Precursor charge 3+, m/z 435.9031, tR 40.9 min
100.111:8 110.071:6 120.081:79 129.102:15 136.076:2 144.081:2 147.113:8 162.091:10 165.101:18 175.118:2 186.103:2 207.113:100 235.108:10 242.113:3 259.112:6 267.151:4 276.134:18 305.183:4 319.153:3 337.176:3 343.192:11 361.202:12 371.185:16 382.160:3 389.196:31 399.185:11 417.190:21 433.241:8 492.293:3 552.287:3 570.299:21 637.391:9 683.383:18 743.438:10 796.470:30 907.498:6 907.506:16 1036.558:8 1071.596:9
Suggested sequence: SFFQLIHQGTK (weak); or SFFQLLHQGTK (weak)
Precursor neutral mass: 1304.687 Da
What each peak is (top candidate):
110.071 immonium H
120.081 immonium F
129.102 y1-H2O+
147.113 y1+
207.113 a2+
235.108 b2+
276.134 int. FQ
305.183 y3+
433.241 y4+
492.293 int. QLIH
552.287 y5-H2O+
570.299 y5+
683.383 y6+
796.470 y7+
907.498 y8-NH3+
1071.596 y9+

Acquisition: Protein digestion was performed with trypsin.